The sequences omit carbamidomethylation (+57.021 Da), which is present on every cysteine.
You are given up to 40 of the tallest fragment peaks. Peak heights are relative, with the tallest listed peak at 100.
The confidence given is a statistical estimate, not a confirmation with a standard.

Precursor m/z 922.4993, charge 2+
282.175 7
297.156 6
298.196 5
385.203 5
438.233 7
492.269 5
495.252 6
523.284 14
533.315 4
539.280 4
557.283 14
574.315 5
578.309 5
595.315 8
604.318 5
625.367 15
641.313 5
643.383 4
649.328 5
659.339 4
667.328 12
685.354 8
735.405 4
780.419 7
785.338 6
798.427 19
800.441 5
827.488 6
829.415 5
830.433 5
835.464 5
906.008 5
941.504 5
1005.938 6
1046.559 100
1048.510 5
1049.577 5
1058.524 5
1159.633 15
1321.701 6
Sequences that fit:
  SSPLATQIPQAVGAAYAAK (fairly high, 90%)
Calculated mass: 1842.9840 Da
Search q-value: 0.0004
Protein: 2-oxoisovalerate dehydrogenase subunit alpha, mitochondrial (Bckdha, P50136)
Measured neutral mass: 1842.984 Da
Peptide ends: one end was not made by the enzyme
Order taken from the database: P3-L4, A5-T6, P9-A14, A15-K19
Peak annotations:
y5	523.28
y11	1046.56
y12	1159.63
y17++	835.46
b4	385.20
b6	557.28
b7	685.35
b8	798.43
b14	1321.70
b5-H2O	438.23
b6-H2O	539.28
b7-H2O	667.33
b8-H2O	780.42
internal PQA	297.16

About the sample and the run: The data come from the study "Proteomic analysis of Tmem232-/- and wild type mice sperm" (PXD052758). Biological source: Mus musculus. Experimental condition: material: sperm from caudal epididymis; time: 8 weeks old; multiplexed genotypes: Tmem232 knockout and wild type. Proteolysis was carried out with trypsin. The instrument used was timsTOF Pro. Note that fragments of known charge are reported as if singly charged.